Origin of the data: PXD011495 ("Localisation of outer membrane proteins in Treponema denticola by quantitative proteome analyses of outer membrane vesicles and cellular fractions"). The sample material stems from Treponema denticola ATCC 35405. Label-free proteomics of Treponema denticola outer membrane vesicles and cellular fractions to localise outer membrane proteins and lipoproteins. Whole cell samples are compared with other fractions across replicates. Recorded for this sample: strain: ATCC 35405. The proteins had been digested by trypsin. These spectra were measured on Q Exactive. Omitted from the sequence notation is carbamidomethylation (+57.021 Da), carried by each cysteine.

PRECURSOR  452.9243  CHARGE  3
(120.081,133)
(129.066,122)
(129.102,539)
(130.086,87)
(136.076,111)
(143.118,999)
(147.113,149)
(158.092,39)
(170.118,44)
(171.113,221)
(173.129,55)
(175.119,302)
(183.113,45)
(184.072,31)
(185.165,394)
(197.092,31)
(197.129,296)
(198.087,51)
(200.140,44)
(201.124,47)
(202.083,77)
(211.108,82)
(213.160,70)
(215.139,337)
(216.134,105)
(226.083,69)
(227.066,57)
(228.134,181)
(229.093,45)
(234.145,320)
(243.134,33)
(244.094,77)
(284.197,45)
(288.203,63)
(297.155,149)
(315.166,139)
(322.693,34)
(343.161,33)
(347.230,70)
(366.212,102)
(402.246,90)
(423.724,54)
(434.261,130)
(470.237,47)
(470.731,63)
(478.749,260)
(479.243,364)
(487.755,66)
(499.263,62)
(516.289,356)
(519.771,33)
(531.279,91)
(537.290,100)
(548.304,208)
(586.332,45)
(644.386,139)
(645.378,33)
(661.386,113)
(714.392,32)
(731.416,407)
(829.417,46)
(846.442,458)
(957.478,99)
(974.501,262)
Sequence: GLLVQDSKNNIR
Posterior probability: 0.99
Alternative assignments: none in contention
Modified residues: none
Elemental formula: C57H101N19O19
Intensity explained: 59%
Bonds covered: 10 of 11
Protein: Antigen, putative (TDE_2699, Q73J77)
Protein's organism: Treponema denticola
Annotation:
143.118  a2
158.092  y1-17
171.113  b2
175.119  y1
185.165  int. LV-28
200.140  int. VQ-28
213.160  int. LV
216.134  int. SK
228.134  int. VQ
229.093  int. NN
244.094  int. QD
284.197  b3
288.203  y2
322.693  y5^2
343.161  int. VQD
366.212  y6^2
402.246  y3
423.724  y7^2
478.749  y8-18^2
479.243  y8-17^2
487.755  y8^2
499.263  y4-17
516.289  y4
537.290  y9^2
644.386  y5
714.392  y6-17
731.416  y6
829.417  y7-17
846.442  y7
957.478  y8-17
974.501  y8